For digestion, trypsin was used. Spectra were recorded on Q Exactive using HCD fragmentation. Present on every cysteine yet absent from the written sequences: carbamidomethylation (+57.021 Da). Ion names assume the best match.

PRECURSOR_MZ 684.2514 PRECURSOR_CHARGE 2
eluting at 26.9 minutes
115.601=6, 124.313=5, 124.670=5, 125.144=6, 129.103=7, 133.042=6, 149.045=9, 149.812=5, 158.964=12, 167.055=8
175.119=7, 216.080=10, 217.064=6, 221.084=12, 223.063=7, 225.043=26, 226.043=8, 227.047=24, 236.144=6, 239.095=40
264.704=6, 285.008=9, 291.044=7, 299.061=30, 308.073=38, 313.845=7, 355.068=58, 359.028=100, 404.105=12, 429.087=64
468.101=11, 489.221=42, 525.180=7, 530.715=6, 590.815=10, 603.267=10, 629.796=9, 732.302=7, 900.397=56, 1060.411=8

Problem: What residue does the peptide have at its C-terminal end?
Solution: Arginine, written R.

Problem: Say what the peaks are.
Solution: y1 at 175.119, y4 at 489.221, y5 at 603.267, y6 at 732.302, y8 at 900.397, y9 at 1060.411, y9^2+ at 530.715, b2 at 308.073, b3 at 468.101, b3-CH4SO at 404.105, a1 at 133.042

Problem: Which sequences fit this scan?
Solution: {"CM[+15.9949]CPAENPGCR": 0.99}